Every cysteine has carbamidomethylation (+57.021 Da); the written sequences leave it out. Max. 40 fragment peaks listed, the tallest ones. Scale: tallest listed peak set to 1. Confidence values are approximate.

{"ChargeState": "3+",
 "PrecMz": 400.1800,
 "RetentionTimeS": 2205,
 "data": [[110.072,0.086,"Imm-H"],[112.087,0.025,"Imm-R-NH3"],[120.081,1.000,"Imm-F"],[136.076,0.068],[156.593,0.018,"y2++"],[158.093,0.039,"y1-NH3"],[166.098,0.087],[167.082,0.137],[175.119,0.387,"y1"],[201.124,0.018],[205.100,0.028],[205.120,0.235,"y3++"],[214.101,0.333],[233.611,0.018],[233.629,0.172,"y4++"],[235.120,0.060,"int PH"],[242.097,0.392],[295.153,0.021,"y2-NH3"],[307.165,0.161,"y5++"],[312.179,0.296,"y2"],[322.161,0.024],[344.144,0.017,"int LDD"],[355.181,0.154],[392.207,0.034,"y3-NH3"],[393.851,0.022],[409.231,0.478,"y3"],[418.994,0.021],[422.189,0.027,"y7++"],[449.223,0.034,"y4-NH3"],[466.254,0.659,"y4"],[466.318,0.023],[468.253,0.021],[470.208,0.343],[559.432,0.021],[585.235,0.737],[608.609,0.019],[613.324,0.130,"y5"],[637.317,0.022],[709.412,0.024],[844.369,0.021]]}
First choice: (-17.03)-QMLDDFGPHR
P(correct): 90%
Next best: none
Molecular formula: C52H75N15O16S
Monoisotopic mass: 1197.5237 Da
Precursor mass error: -4.6 ppm
Protein: Uroporphyrinogen decarboxylase (UROD, P06132)
Protein positions: 323-332
Organism: Homo sapiens

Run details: Organism(s): Homo sapiens. Protease for the digest: trypsin. The technique used to fragment the peptides was HCD.